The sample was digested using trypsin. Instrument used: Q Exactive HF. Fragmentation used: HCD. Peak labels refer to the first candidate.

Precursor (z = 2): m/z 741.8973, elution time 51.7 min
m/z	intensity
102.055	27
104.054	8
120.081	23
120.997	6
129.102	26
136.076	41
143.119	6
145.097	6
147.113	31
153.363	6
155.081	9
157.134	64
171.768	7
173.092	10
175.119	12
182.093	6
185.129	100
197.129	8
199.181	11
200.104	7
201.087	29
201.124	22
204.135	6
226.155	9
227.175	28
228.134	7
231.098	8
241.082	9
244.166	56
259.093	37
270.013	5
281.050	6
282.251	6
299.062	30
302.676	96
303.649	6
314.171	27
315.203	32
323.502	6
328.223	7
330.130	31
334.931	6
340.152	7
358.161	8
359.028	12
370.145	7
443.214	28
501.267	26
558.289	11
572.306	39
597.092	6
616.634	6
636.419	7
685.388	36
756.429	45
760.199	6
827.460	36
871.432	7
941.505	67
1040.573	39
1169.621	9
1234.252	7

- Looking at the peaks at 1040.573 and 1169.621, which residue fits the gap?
  The gap equals 129.048 and corresponds to glutamate (E), which has a residue mass of 129.043.

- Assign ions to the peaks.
  147.113 -> y1+, 244.166 -> y2+, 315.203 -> y3+, 501.267 -> y5+, 572.306 -> y6+, 685.388 -> y7+, 756.429 -> y8+, 827.460 -> y9+, 941.505 -> y10+, 1040.573 -> y11+, 1169.621 -> y12+, 185.129 -> b2+, 314.171 -> b3+, 443.214 -> b4+, 129.102 -> y1-H2O+, 226.155 -> y2-H2O+, 157.134 -> a2+, 173.092 -> int(AE-CO), 201.087 -> int(AE), 231.098 -> int(EE-CO), 241.082 -> int(EE-H2O), 259.093 -> int(EE), 330.130 -> int(AEE), 340.152 -> int(EEV-H2O), 358.161 -> int(EEV), 102.055 -> E immonium

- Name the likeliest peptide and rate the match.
  LAEEVNAALAGEAPK (very high, 99%)

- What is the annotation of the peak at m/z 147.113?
  For m/z 147.113, the assignment is y1+: the last residue (K), charge 1+.

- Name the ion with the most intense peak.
  m/z 185.129 is identified as b2+, representing the first 2 residues (LA), charge 1+.